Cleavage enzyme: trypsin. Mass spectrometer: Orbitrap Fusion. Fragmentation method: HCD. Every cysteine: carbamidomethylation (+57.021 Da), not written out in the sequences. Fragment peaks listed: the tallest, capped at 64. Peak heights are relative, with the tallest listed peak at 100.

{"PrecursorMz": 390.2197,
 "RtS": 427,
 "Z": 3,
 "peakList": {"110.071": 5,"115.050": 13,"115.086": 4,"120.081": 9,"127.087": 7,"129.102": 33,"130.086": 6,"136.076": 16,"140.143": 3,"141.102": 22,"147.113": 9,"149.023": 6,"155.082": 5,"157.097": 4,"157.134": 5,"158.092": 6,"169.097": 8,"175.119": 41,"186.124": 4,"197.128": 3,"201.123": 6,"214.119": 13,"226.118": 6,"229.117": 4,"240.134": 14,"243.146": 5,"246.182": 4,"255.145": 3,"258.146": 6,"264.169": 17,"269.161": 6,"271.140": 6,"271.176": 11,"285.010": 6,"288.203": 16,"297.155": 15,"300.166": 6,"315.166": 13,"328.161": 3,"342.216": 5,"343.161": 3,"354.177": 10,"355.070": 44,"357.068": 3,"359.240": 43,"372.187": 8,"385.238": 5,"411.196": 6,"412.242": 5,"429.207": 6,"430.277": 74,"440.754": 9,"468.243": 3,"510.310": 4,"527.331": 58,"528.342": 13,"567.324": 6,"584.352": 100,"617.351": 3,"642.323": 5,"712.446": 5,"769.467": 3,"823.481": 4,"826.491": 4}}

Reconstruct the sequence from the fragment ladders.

The precursor is at m/z 390.2197, its charge is 3+, and its neutral mass is 1167.637 Da.

y ladder from the C-terminus, baseline water + proton = 19.018:
y1 175.119: +156.101 = R
y2 288.203: +113.084 = L/I
y3 359.240: +71.037 = A
y4 430.277: +71.037 = A
y5 527.331: +97.054 = P
y6 584.352: +57.021 = G
y ion 826.491: +242.139 = a gap, perhaps E + L/I, or K + N
Beyond the last y ion, up to the whole peptide (MH+): 342.15 = a gap, left open

b ladder as read from the N-terminus, with a proton (1.007) as the base:
b ion 115.050: +114.043 = perhaps N, or G + G
b ion 214.119: +99.069 = V
b ion 343.161: +129.042 = E
b ion 642.323: +299.162 = a gap, perhaps L/I + W

Together the steps give (114.043 Da)VE(242.139 Da)GPAALR, with each open stretch written as its mass. Mass does not tell L from I, so L stands for either.

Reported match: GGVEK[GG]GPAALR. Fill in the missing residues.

The gap of 114.043 is GG, calculated 114.043.
The gap of 242.139 is K[GG], calculated 242.138.
Total: 1167.636 Da calculated, 1167.637 Da from the precursor.

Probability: 99%
What each peak is: y6 at 584.352, y4 at 430.277, y5 at 527.331, y3 at 359.240, y1 at 175.119, internal-GV-CO at 129.102, internal-PA-CO at 141.102, y5 2+ at 264.169, y2 at 288.203, internal-GPAA at 297.155, internal-PAA at 240.134, b2 at 115.050, a4 at 315.166, b3 at 214.119, y2-NH3 at 271.176, internal-EK[GG]-H2O at 354.177, internal-PA at 169.097, internal-EK[GG] at 372.187, internal-GP-CO at 127.087, y1-NH3 at 158.092, y6-NH3 at 567.324, internal-K[GG]G at 300.166, internal-EK[GG]G-H2O at 411.196, internal-EK[GG]G at 429.207, internal-VE-CO at 201.123, internal-GPA at 226.118, internal-GP at 155.082, b6 at 642.323, y3-NH3 at 342.216, y7 at 826.491, internal-VE at 229.117, internal-GV at 157.097, a3 at 186.124, b4 at 343.161